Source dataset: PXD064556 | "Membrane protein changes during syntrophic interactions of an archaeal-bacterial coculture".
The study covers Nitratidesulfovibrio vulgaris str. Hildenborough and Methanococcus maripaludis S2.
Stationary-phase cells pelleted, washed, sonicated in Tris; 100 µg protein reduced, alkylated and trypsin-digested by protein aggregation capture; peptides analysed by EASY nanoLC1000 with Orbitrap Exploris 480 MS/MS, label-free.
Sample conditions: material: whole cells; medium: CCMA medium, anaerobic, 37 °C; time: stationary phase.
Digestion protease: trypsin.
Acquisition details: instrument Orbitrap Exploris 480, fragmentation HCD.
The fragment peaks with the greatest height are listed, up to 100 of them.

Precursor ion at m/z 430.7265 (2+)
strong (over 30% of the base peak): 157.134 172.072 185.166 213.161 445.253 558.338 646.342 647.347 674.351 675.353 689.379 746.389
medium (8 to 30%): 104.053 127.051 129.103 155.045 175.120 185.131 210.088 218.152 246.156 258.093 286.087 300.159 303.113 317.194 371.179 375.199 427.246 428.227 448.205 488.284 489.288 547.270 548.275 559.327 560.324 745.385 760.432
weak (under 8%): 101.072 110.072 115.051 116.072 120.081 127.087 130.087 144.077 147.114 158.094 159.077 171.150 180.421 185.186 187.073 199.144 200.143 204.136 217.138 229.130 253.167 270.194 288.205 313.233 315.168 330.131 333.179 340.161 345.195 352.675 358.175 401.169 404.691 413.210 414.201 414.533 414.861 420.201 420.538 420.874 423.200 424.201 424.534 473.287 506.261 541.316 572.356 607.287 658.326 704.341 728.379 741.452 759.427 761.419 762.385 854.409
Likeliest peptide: NGMLQAAR, likely, 80%; alternatively GNMLQAAR, unlikely, 20%
The fragments do not clearly separate these candidates.
Measured neutral mass: 859.438 Da
Marked peaks, taking the likeliest candidate: 445.253 (y4), 558.338 (y5), 172.072 (b2), 689.379 (y6), 317.194 (y3), 286.087 (b3-NH3), 175.120 (y1), 104.053 (imm. M), 303.113 (b3), 246.156 (y2), 428.227 (y4-NH3), 155.045 (b2-NH3), 158.094 (y1-NH3), 541.316 (y5-NH3), 345.195 (y6^2), 229.130 (y2-NH3), 144.077 (a2), 101.072 (imm. Q)
Probably mixed in: VIVVDDAK, charge 2, m/z 429.75; its peaks: 147.114 (y1), 213.161 (b2), 218.152 (y2), 333.179 (y3), 448.205 (y4), 547.270 (y5), 646.342 (y6), 759.427 (y7)